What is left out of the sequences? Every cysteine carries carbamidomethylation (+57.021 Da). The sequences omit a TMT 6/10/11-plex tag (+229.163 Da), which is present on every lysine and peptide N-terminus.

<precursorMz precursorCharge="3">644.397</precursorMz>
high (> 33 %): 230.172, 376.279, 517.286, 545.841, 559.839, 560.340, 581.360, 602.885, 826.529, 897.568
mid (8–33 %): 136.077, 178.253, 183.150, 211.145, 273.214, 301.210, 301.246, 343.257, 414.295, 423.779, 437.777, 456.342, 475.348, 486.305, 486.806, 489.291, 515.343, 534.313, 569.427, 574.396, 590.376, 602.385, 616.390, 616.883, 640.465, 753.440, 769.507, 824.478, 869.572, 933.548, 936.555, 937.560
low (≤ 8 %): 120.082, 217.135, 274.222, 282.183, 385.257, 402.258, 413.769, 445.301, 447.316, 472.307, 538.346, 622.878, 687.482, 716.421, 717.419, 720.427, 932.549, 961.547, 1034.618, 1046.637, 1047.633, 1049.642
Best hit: LLLAEGAPIAYDVK - almost certain
Modified residues: only the fixed ones
Chemical formula: C85[13C]8H153N17[15N]2O24
Theoretical neutral mass: 1930.1545 Da
Share of listed intensity explained: 37%
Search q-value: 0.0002
Organism: Desulfitobacterium hafniense
Observed mass: 1930.169 Da
Residues whose order the peaks leave open: none
Assigned peaks: y1 = 376.28, y2 = 475.35, y3 = 590.38, y4 = 753.44, y5 = 824.48, y6 = 937.56, y7 = 1034.62, b1 = 343.26, b2 = 456.34, b3 = 569.43, b4 = 640.47, b5 = 769.51, b6 = 826.53, b7 = 897.57, a7 = 869.57, int API = 282.18, immonium Y = 136.08, whole tag = 230.17

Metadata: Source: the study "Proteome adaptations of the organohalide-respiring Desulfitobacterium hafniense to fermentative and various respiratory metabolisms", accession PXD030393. The origin of the sample is Desulfitobacterium hafniense DCB-2. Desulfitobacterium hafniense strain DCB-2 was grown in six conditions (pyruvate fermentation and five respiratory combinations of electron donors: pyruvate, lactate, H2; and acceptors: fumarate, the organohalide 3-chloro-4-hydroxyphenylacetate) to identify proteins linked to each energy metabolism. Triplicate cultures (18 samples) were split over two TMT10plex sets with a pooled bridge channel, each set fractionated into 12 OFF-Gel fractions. The sample: strain: DCB-2; material: cells; extract: OFF-Gel peptide fraction; fraction: 02. For digestion, trypsin was used. Instrument: Orbitrap Fusion Lumos; fragmentation: HCD.